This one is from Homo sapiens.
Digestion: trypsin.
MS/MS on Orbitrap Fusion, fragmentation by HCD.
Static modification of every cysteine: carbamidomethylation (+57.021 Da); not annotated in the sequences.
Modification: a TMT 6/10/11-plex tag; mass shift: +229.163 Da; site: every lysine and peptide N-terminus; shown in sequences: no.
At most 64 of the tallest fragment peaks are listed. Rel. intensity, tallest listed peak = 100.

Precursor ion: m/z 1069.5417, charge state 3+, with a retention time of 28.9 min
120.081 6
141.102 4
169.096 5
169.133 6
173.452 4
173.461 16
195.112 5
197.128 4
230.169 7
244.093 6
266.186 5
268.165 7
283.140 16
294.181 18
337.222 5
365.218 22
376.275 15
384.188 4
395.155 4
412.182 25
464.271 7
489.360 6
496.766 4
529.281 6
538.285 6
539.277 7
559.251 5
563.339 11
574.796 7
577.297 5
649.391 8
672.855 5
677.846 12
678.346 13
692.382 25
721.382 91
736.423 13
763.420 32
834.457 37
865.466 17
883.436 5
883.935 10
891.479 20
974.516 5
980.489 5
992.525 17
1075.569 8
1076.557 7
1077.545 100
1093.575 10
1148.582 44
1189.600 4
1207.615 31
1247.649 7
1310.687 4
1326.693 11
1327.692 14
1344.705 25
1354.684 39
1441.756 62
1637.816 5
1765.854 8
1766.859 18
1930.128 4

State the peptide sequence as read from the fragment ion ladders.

Precursor m/z = 1069.5417, charge = 3+, neutral mass = 3205.603 Da.

For the y series, read from the C-terminus and start from water plus a proton (19.018):
y1 376.275: +357.257 = K(+229.16)
y2 489.360: +113.085 = L/I
y3 649.391: +160.031 = C(+57.02)
y4 736.423: +87.032 = S
y5 865.466: +129.043 = E
y6 980.489: +115.023 = D
y7 1077.545: +97.056 = P
y8 1148.582: +71.037 = A
y9 1247.649: +99.067 = V
y10 1344.705: +97.056 = P
y11 1441.756: +97.051 = P
What is left from the last y ion to MH+: 1764.85 = a stretch of undetermined residues

Reading from the N-terminal end, the b series starts at a proton (1.007):
b2 464.271: +463.264 = tentatively A + Y, or F + S, or H + P, after taking off the terminal +229.16, order unknown
b3 563.339: +99.068 = V
b4 692.382: +129.043 = E
b5 763.420: +71.038 = A
b6 834.457: +71.037 = A
b7 891.479: +57.022 = G
b8 992.525: +101.046 = T
b9 1093.575: +101.050 = T
b10 1207.615: +114.040 = N
b11 1354.684: +147.069 = F
b? 1765.854: +411.170 = a stretch of undetermined residues

The steps fix <gap 463.264>VEAAGTTNF<gap 411.170>PPVAPDESCLK, where a mass stands for residues that they leave open. Leu and Ile weigh the same, so both are written L.

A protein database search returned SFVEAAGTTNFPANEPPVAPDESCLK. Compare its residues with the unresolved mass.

463.264: (tmt)-SF, 463.263 by calculation
411.170: PANE, 411.175 by calculation
Peptide mass: 3205.601 Da (calculated).

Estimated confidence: 0.99
Assigned peaks: {"1077.545": "y7", "721.382": "y11²⁺", "1441.756": "y11", "1148.582": "y8", "1354.684": "b11", "834.457": "b6", "763.420": "b5", "1207.615": "b10", "412.182": "int(PANE)", "1344.705": "y10", "692.382": "b4", "365.218": "int(PPVA)", "891.479": "b7", "294.181": "int(PPV)", "865.466": "y5", "992.525": "b8", "283.140": "int(PAN)", "376.275": "y1", "1327.692": "y10-H2O+i", "736.423": "y4", "1326.693": "y10-H2O", "563.339": "b3", "1093.575": "b9", "1075.569": "b9-H2O", "649.391": "y3", "1765.854": "b15", "230.169": "intact tag", "539.277": "y7²⁺", "464.271": "b2", "574.796": "y8²⁺", "268.165": "int(PVA)", "1247.649": "y9", "244.093": "int(NE)", "489.360": "y2", "169.133": "int(PV-CO)", "120.081": "imm F", "980.489": "y6", "672.855": "y10²⁺", "577.297": "int(PPVAPD)", "169.096": "int(PA)", "974.516": "b8-H2O", "195.112": "int(PP)", "1189.600": "b10-H2O", "141.102": "int(PA-CO)", "197.128": "int(PV)"}